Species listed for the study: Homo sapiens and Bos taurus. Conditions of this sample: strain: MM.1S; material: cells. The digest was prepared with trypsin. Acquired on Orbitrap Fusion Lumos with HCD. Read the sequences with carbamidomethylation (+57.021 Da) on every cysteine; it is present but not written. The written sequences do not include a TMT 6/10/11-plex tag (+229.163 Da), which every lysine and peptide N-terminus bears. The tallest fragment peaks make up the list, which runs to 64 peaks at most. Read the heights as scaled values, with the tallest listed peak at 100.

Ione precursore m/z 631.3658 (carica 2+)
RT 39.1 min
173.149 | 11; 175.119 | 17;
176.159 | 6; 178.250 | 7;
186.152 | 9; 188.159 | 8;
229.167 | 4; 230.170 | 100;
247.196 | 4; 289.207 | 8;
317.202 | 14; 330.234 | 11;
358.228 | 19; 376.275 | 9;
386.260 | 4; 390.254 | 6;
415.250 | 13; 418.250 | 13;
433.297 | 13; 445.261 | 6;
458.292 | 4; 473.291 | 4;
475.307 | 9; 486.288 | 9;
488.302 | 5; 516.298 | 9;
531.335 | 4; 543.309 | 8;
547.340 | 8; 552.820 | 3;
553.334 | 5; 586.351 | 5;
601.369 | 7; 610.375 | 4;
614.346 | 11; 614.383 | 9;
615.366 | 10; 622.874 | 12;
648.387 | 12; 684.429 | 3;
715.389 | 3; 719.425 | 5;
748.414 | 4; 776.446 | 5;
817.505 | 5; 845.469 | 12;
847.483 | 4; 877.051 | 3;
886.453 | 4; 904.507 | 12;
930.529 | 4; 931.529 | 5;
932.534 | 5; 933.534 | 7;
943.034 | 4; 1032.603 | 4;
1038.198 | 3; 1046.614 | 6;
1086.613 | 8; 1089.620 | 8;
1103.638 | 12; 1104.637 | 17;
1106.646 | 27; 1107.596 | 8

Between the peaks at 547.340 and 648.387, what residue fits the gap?
The separation is 101.047, consistent with threonine (T) at residue mass 101.048.

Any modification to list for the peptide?
No, nothing to report.

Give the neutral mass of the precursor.
Taking the proton mass 1.00728 off the m/z and then multiplying by 2 gives 1260.717 Da.

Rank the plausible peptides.
QGAGATNGK
Chance of being right: 99%

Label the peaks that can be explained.
230.170: tag ion; 358.228: b1; 433.297: y2; 415.250: b2; 648.387: y4; 904.507: y8; 330.234: a1; 614.346: b5; 486.288: b3; 376.275: y1; 547.340: y3; 543.309: b4; 719.425: y5; 586.351: a5; 776.446: y6; 458.292: a3; 886.453: b8; 847.483: y7; 715.389: b6

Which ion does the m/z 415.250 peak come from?
That's b2 at m/z 415.250, in other words the first 2 residues (QG), charge 1+.